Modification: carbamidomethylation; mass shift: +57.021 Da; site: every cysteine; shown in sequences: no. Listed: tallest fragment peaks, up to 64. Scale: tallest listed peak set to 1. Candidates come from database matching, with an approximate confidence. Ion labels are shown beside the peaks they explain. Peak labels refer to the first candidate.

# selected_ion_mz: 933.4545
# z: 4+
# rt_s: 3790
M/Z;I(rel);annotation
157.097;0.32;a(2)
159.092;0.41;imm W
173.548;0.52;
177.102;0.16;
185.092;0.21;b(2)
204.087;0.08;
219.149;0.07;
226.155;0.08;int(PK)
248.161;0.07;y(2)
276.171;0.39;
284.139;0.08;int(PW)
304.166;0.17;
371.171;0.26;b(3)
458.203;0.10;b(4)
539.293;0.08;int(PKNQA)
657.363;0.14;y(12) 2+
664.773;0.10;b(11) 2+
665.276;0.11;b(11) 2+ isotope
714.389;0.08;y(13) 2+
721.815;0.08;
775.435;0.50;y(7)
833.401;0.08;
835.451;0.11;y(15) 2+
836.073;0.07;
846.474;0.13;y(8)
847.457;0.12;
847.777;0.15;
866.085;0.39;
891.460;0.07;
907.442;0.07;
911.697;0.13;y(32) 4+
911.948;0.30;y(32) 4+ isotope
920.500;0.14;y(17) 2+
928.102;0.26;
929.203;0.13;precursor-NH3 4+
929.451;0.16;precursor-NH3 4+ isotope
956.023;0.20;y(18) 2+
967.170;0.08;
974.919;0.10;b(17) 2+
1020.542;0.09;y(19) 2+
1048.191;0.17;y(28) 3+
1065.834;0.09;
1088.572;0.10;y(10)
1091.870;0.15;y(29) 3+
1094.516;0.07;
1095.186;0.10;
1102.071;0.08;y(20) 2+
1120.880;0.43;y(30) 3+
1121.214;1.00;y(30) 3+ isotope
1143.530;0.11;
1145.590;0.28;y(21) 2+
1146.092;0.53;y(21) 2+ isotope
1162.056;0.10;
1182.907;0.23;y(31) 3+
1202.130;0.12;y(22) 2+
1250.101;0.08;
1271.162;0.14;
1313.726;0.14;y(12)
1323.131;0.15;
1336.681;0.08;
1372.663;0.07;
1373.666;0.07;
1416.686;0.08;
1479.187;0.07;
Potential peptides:
1. SPWSMDENLMHISYEAGILENPKNQAPPGLYTK (near certain, 99%)
Formula: C166H252N42O52S2
Calculated mass: 3729.7807 Da
Intensity explained: 65%
Cleavages seen: 19 of 32
Source protein: Argininosuccinate synthase (Ass1, P16460)
Observed mass: 3729.789 Da
Residues the ladder does not order: D6-H11, L19-E20, P22-K23, N24-Q25, P27-Y31, T32-K33

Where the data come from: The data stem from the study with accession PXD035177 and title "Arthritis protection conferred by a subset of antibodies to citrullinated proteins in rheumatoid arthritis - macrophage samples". Sample species: Mus musculus. The sample: material: macrophage protein extract; treatment: LPS stimulation overnight; dose: 500 ng/ml LPS; extract: immunoprecipitation with biotinylated monoclonal antibody. Digestion protease: trypsin. Instrument: Orbitrap Fusion Lumos; fragmentation: HCD.